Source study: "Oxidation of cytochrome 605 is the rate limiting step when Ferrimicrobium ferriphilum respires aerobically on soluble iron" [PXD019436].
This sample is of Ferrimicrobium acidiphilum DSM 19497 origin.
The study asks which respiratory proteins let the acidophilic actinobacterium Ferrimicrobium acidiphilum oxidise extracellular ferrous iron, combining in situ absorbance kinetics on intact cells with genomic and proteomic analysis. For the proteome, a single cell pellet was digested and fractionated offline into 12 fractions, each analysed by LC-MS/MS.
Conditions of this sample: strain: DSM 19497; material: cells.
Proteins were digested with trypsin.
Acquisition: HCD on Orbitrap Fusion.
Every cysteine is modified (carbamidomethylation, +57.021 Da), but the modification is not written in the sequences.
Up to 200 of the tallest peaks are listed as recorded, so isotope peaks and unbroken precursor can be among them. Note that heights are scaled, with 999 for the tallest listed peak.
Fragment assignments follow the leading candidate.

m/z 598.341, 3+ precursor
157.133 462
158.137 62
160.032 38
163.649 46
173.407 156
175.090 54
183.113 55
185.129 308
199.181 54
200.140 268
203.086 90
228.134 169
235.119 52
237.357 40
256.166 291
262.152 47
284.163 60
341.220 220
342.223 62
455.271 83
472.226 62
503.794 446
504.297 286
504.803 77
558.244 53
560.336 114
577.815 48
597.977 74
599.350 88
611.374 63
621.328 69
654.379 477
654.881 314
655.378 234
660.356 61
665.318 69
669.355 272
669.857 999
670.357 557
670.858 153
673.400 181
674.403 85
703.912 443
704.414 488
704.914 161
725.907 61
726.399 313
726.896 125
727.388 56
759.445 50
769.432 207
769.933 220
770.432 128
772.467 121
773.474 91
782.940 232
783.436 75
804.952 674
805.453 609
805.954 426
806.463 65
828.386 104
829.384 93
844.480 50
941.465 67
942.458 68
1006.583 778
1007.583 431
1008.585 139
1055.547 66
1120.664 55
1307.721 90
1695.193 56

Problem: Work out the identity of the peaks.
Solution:
673.400,y7
772.467,y8 +V
455.271,y9++ +H
1006.583,y10 +P
503.794,y10++
560.336,y11++ +L
654.379,y13++ +ST
703.912,y14++ +V
769.432,y15++ +M
804.952,y16++ +A
185.129,b2 +AI
256.166,b3 +A
157.133,a2
175.090,internal AM-CO
203.086,internal AM
235.119,internal PH
341.220,internal VALG
158.137,a2 M+1
342.223,internal VALG M+1
504.297,y10++ M+1
504.803,y10++ M+2
654.881,y13++ M+1
655.378,y13++ M+2
674.403,y7 M+1
704.414,y14++ M+1
704.914,y14++ M+2
769.933,y15++ M+1
770.432,y15++ M+2
773.474,y8 M+1
805.453,y16++ M+1
805.954,y16++ M+2
806.463,y16++ M+3
1007.583,y10 M+1
1008.585,y10 M+2

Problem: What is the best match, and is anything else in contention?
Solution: AIAMVSTLPHVSAVALGR
Est. probability: 99%

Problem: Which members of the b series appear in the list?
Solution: b2 and b3.

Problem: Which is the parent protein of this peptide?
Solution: Prephenate dehydrogenase (FEAC_23620, A0A0D8FRH6), residues 182 to 199.